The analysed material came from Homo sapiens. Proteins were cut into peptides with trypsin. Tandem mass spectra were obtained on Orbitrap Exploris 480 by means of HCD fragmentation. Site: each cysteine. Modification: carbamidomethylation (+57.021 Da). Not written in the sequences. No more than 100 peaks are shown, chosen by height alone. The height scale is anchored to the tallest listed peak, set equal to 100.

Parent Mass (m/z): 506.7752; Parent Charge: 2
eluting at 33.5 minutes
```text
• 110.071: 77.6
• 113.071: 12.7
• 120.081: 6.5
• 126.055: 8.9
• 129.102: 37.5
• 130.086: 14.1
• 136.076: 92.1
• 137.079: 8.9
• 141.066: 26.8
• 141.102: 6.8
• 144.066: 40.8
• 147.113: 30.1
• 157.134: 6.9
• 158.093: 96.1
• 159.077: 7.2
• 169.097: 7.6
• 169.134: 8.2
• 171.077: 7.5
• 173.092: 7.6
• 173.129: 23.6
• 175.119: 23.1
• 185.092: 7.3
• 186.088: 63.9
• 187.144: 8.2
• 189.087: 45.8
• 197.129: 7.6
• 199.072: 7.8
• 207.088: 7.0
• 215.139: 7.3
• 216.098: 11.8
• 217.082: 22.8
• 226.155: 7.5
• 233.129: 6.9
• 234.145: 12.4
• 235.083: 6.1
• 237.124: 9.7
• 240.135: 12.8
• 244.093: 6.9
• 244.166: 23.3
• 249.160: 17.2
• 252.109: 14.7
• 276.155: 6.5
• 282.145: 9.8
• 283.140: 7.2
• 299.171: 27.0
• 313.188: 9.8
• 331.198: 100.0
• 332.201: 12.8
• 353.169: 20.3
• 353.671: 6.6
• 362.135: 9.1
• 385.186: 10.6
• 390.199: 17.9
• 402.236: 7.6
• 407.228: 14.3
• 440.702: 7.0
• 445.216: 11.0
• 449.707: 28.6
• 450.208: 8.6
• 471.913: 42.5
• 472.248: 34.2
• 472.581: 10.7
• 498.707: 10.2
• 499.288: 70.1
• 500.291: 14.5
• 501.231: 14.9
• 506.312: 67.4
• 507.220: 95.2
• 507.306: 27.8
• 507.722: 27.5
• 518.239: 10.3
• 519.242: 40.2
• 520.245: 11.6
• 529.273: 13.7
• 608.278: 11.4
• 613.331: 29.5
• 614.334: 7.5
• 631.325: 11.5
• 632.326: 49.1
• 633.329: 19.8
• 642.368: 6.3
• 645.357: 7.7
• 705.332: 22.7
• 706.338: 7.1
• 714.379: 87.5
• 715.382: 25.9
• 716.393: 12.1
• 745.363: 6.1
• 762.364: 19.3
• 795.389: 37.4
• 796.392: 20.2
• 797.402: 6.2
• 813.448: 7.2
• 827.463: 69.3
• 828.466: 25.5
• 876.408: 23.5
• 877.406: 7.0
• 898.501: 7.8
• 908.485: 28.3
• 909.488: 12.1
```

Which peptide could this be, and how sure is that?
NALTNPAPSK
Certainty: confident

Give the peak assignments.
[(129.10, "y1-H2O"), (130.09, "y1-NH3"), (147.11, "y1"), (158.09, "a2"), (186.09, "b2"), (234.15, "y2"), (282.15, "b3-NH3"), (283.14, "NPA internal"), (299.17, "b3"), (313.19, "y3-H2O"), (331.20, "y3"), (332.20, "y3 M+1"), (402.24, "y4"), (499.29, "y5"), (500.29, "y5 M+1"), (613.33, "y6"), (614.33, "y6 M+1"), (714.38, "y7"), (715.38, "y7 M+1"), (827.46, "y8"), (828.47, "y8 M+1"), (898.50, "y9")]

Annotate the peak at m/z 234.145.
m/z 234.145 is labelled y2, which refers to the last 2 residues (SK), charge 1+.

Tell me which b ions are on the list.
b2 and b3.